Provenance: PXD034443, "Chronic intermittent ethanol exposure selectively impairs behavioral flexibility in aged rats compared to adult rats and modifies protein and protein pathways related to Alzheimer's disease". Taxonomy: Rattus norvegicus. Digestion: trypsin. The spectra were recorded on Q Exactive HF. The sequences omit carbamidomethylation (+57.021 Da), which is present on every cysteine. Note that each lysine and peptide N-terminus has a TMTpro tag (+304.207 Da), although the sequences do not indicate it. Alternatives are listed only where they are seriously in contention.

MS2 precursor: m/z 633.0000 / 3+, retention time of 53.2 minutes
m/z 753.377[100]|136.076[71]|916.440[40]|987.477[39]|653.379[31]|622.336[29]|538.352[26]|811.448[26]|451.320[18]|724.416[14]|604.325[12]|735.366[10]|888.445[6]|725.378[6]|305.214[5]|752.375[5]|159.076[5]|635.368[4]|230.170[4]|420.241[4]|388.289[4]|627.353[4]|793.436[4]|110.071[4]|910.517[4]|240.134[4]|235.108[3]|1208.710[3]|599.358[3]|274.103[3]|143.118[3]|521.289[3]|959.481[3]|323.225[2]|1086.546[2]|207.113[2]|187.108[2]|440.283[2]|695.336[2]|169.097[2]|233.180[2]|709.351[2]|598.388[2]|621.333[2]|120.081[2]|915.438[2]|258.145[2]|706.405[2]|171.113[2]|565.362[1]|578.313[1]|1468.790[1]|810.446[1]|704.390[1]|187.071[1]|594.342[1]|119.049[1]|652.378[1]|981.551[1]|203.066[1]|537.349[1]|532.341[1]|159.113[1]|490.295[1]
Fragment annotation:
| m/z | ion |
|---|---|
| 451.32 | y1 |
| 538.35 | y2 |
| 653.38 | y3 |
| 724.42 | y4 |
| 811.45 | y5 |
| 910.52 | y6 |
| 981.55 | y7 |
| 420.24 | b1 |
| 521.29 | b2 |
| 622.34 | b3 |
| 753.38 | b4 |
| 916.44 | b5 |
| 987.48 | b6 |
| 1086.55 | b7 |
| 635.37 | y3-H2O |
| 706.41 | y4-H2O |
| 793.44 | y5-H2O |
| 604.33 | b3-H2O |
| 735.37 | b4-H2O |
| 594.34 | a3 |
| 725.38 | a4 |
| 888.45 | a5 |
| 959.48 | a6 |
| 143.12 | int. AV-CO |
| 159.08 | int. SA |
| 159.11 | int. VS-CO |
| 169.10 | int. VS-H2O |
| 171.11 | int. AV |
| 187.07 | int. AD |
| 187.11 | int. VS |
| 203.07 | int. DS |
| 207.11 | int. YA-CO |
| 235.11 | int. YA |
| 240.13 | int. AVS-H2O |
| 258.15 | int. AVS |
| 274.10 | int. SAD |
| 136.08 | imm(Y) |
| 305.21 | tag ion |
Candidate: DTTMYAVSADSK
Certainty: 0.99
Modified residues: only the fixed ones; Mass error: -0.7 ppm; Cleavages seen: 11 of 11; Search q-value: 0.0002; Precursor neutral mass: 1895.978 Da